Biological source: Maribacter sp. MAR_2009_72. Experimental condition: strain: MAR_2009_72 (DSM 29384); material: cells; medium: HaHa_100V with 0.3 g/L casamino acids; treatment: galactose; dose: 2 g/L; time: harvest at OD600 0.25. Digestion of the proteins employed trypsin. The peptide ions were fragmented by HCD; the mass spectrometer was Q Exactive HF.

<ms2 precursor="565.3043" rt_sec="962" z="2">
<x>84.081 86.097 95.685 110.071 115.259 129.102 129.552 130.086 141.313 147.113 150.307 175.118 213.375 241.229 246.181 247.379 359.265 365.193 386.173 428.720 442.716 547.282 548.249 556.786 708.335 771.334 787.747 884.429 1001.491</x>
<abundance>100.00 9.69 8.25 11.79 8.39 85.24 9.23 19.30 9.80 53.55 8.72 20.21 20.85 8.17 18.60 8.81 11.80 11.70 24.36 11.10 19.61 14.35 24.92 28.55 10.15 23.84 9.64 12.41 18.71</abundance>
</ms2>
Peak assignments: 84.081 Imm-K-17, 129.102 y1-18, 147.113 y1, 556.786 precursor-17^2+, 386.173 b6^2+, 771.334 b6, 442.716 b7^2+, 130.086 y1-17, 1001.491 y8, 246.181 y2, 884.429 b7, 359.265 y3, 110.071 Imm-H, 86.097 Imm-L/I
What it could be:
- KFENHDIVK (confident)
Modified residues: none; Elemental formula: C51H80N14O15; Theoretical neutral mass: 1128.5928 Da; Precursor mass error: +1.1 ppm; Backbone bonds with an ion: 4 of 8; Observed mass: 1128.594 Da; Order not fixed by the main ion series: F2-D6